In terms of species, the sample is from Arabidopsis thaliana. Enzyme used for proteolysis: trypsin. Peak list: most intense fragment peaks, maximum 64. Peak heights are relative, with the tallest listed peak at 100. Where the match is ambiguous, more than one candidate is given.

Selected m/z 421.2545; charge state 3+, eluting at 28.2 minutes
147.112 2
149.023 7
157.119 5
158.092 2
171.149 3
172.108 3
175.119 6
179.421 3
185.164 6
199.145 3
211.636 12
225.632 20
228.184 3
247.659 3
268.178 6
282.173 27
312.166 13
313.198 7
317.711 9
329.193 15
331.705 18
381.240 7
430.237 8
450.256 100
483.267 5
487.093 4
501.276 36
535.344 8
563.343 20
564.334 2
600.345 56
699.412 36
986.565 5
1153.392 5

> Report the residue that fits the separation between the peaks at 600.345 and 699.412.
Subtraction gives 99.067, which matches the residue mass of valine (V) (99.068).

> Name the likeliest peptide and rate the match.
RGVHIVVATPGR - 0.99

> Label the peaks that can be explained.
175.12  y_1 +R
329.19  y_3 +PG
430.24  y_4 +T
501.28  y_5 +A
600.35  y_6 +V
699.41  y_7 +V
313.20  b_3 +RGV
450.26  b_4 +H
225.63  b_4(2+)
563.34  b_5 +I
282.17  b_5(2+)
331.71  b_6(2+) +V
381.24  b_7(2+) +V
158.09  y_1-NH3
312.17  y_3-NH3
483.27  y_5-H2O
535.34  a_5
171.15  int(VV-CO)
199.15  int(VV)